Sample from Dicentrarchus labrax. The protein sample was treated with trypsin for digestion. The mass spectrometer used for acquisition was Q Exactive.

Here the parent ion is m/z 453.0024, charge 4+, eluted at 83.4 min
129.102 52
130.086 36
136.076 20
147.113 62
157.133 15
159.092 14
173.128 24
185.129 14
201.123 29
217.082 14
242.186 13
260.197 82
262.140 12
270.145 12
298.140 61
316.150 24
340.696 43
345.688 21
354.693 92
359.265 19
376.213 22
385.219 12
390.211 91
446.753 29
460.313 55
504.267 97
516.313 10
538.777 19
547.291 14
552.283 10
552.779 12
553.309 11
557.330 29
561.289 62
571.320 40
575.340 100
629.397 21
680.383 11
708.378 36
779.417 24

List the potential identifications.
LRDVSHALDNIDTVLK, probability 0.99

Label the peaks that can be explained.
- y1, 147.11
- y2, 260.20
- y3, 359.27
- y4, 460.31
- y5, 575.34
- b3, 385.22
- b5, 571.32
- b6, 708.38
- b6²⁺, 354.69
- b7, 779.42
- b7²⁺, 390.21
- b8²⁺, 446.75
- b9²⁺, 504.27
- b10²⁺, 561.29
- y1-H2O, 129.10
- y1-NH3, 130.09
- y2-H2O, 242.19
- y5-H2O, 557.33
- b5-H2O, 553.31
- b6-H2O²⁺, 345.69
- b10-H2O²⁺, 552.28
- b10-NH3²⁺, 552.78
- a6, 680.38
- internal AL-CO, 157.13
- internal TV-CO, 173.13
- internal AL, 185.13
- internal TV, 201.12
- internal DT, 217.08
- internal DTV-H2O, 298.14
- internal DTV, 316.15

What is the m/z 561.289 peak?
For m/z 561.289, the assignment is b10²⁺: the first 10 residues (LRDVSHALDN), charge 2+.

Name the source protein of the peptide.
Prominin 1 b (A0A8C4I9I1), residues 354 to 369 (not unique: other genes encoding it, 9).

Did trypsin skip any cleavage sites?
Yes, 1; the enzyme did not cut after R2.

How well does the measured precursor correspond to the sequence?
Since the calculated m/z is 453.0021, the error works out to +0.7 ppm.